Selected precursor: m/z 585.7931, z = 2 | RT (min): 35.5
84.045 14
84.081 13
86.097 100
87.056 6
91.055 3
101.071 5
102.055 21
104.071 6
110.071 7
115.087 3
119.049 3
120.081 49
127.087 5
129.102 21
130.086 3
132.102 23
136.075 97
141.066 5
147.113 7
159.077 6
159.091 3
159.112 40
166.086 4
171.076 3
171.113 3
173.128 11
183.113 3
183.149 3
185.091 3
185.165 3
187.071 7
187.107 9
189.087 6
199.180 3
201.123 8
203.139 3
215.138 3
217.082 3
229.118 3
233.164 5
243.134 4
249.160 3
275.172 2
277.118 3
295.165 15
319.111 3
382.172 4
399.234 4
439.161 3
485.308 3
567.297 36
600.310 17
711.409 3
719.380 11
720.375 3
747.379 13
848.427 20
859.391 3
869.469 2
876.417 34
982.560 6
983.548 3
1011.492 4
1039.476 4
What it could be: {"REISNFEYL": "probable, 95%"}
Molecular formula: C53H79N13O17
Mass error: -0.0 ppm
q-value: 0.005
Neutral mass: 1169.572 Da
Stretches of unproven order: R1-I3, S4-N5
Explained peaks: 84.05 [E-H2O immonium], 86.10 [L/I immonium], 87.06 [N immonium], 102.06 [E immonium], 120.08 [F immonium], 132.10 [y1], 136.08 [Y immonium], 173.13 [internal IS-CO], 183.11 [internal IS-H2O], 201.12 [internal IS], 215.14 [internal EI-CO], 243.13 [internal EI], 277.12 [internal FE], 295.17 [y2], 399.23 [b3], 600.31 [b5], 719.38 [a6], 747.38 [b6], 848.43 [a7], 859.39 [b7-NH3], 876.42 [b7], 1011.49 [a8], 1039.48 [b8]

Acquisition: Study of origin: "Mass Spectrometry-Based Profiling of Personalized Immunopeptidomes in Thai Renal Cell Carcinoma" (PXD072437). Organism: Homo sapiens. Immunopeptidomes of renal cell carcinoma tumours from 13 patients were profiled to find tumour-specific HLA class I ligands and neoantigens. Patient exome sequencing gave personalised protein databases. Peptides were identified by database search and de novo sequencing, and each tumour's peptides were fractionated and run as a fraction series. The sample: material: kidney tumour tissue; clinical group: renal cell carcinoma; extract: HLA class I immunopeptides (W6/32 immunoprecipitation); fraction: 4. No protease was used to prepare these peptides. The data come from Q Exactive HF.